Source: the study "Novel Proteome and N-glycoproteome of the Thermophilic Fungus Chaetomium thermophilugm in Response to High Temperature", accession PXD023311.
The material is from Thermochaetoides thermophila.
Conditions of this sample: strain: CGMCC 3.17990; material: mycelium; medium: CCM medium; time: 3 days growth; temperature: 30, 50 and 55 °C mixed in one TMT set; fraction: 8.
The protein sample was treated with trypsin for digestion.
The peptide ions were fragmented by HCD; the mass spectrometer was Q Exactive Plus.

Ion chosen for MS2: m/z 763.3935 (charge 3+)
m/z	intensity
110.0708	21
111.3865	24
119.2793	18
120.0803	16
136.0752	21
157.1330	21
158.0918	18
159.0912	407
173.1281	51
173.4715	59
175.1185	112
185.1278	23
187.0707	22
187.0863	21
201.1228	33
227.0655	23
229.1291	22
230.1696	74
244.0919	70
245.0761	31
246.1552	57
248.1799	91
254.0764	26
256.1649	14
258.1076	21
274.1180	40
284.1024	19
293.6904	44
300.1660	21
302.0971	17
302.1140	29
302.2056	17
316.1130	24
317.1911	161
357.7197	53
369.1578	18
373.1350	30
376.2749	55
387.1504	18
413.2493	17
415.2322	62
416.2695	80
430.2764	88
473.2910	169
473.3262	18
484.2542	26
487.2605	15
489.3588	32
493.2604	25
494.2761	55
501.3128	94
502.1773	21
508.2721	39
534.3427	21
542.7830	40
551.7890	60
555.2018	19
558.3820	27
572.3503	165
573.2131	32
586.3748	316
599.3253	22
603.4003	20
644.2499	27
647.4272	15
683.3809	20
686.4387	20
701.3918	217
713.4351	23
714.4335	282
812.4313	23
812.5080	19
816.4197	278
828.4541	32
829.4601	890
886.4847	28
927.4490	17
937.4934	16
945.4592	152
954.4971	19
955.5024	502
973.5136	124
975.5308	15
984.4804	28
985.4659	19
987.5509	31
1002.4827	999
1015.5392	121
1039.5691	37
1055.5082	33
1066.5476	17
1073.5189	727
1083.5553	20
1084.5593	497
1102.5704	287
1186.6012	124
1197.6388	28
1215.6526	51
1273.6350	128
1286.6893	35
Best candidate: [+229.1629]-SVGLQDWSIAGEDEAAIAAR
Estimated confidence: 99%
Other possibilities: -
Formula: C96[13C]4H159N26[15N]O34 | Backbone bonds with an ion: 18 of 19 | Protein: RNB domain-containing protein (CTHT_0027950, G0S7F4) | Location: 710-729 | Protein's organism: Chaetomium thermophilum | Measured neutral mass: 2287.159 Da | Order not fixed by the main ion series: S1-V2
Peaks accounted for:
157.1330,internal IA-CO
158.0918,y1-NH3
159.0912,immonium W
173.1281,internal SI-CO
175.1185,y1
185.1278,internal IA
187.0707,internal GE
201.1228,internal SI
227.0655,internal ED-H2O
229.1291,y2-NH3
230.1696,intact tag
244.0919,internal QD
245.0761,internal ED
246.1552,y2
256.1649,internal AAI
258.1076,internal AGE
274.1180,internal WS
300.1660,y3-NH3
302.0971,internal GED
302.1140,internal DW
316.1130,internal DEA
317.1911,y3
373.1350,internal AGED
387.1504,internal DEAA
413.2493,y4-NH3
416.2695,b2
430.2764,y4
473.2910,b3
501.3128,y5
558.3820,a4
572.3503,y6
586.3748,b4
683.3809,y7-H2O
686.4387,a5
701.3918,y7
714.4335,b5
812.4313,b6-NH3
816.4197,y8
829.4601,b6
927.4490,y9-H2O
945.4592,y9
984.4804,y10-H2O
1002.4827,y10
1015.5392,b7
1055.5082,y11-H2O
1073.5189,y11
1084.5593,b8-H2O
1102.5704,b8
1186.6012,y12
1197.6388,b9-H2O
1215.6526,b9
1273.6350,y13
1286.6893,b10